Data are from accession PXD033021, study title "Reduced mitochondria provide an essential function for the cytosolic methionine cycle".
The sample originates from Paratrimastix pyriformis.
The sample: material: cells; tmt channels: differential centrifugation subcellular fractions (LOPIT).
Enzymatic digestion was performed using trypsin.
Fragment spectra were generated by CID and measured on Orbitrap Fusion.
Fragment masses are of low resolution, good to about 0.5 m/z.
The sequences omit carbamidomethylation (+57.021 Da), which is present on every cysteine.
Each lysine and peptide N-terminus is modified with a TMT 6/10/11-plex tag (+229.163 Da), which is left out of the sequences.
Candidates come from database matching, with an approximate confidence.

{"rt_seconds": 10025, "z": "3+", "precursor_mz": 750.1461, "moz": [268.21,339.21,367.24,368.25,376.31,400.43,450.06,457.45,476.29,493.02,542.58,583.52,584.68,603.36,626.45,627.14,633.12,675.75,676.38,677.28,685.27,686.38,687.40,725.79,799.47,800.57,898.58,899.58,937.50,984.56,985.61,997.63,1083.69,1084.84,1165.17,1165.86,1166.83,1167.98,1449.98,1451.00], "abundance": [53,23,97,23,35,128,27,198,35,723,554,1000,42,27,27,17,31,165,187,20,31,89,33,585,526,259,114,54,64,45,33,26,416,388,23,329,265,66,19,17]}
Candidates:
1. FVPLLNAVPAVVPVNLK [firm, 99%]
Modified residues: only the fixed ones; Elemental formula: C103[13C]8H184N22[15N]2O24; Monoisotopic mass: 2247.4124 Da; Precursor error: +1.8 ppm; Matched intensity: 81%; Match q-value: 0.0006; Protein: Narbonolide/10-deoxymethynolide synthase PikA1 (PAPYR_8948, A0ABQ8U9J5); Taxon: Paratrimastix pyriformis; Peptide ends: one end was not made by the enzyme; Residues whose order the peaks leave open: F1-V2, P3-L4, L5-N6, P9-A10, V12-V14, N15-L16
Ion assignments: [(376.31, "y1"), (603.36, "y3"), (898.58, "y6"), (450.06, "y6²⁺"), (997.63, "y7"), (1165.86, "y9"), (583.52, "y9²⁺"), (633.12, "y10²⁺"), (476.29, "b2"), (686.38, "b4"), (457.45, "b6²⁺"), (984.56, "b7"), (493.02, "b7²⁺"), (1083.69, "b8"), (542.58, "b8²⁺"), (626.45, "b10²⁺"), (676.38, "b11²⁺"), (400.43, "y5²⁺ or b5²⁺"), (725.79, "y12²⁺ or b12²⁺"), (799.47, "y5 or b5"), (687.40, "b4 M+1"), (899.58, "y6 M+1"), (985.61, "b7 M+1"), (1166.83, "y9 M+1")]